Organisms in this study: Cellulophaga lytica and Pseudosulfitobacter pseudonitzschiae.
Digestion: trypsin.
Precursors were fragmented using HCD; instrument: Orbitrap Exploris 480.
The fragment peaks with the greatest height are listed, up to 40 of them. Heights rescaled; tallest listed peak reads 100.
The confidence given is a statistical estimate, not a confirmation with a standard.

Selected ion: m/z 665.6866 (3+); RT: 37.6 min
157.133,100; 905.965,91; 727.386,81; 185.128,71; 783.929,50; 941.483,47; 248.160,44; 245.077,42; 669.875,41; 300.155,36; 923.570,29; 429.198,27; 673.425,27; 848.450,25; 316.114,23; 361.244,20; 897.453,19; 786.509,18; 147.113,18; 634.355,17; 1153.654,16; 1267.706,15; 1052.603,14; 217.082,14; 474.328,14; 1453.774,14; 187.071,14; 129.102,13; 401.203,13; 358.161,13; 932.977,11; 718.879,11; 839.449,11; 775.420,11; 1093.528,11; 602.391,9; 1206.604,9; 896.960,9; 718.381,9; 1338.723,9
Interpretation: LADEIDANTEHLAQLLTK [confident, 99%]
Modifications: none
Chemical formula: C86H143N23O31
Calculated monoisotopic mass: 1994.0320 Da
Mass error: +3.0 ppm
Matched intensity: 97%
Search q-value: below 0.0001
Taxon: Cellulophaga lytica
Residues the ladder does not order: none
Ions assigned: a2 (157.133), y16++ (905.965), y13++ (727.386), b2 (185.128), y14++ (783.929), y17++ (941.483), y2 (248.160), int. DE (245.077), y12++ (669.875), b3 (300.155), y8 (923.570), b4 (429.198), y6 (673.425), y15++ (848.450), int. ADE (316.114), y3 (361.244), y16-NH3++ (897.453), y7 (786.509), y1 (147.113), y11++ (634.355), y10 (1153.654), y11 (1267.706), y9 (1052.603), int. DE-CO (217.082), y4 (474.328), y13 (1453.774), int. AD (187.071), y1-H2O (129.102), a4 (401.203), int. DEI (358.161), y17-NH3++ (932.977), y13-NH3++ (718.879), y15-H2O++ (839.449), y14-NH3++ (775.420), y5 (602.391), y16-H2O++ (896.960), y13-H2O++ (718.381)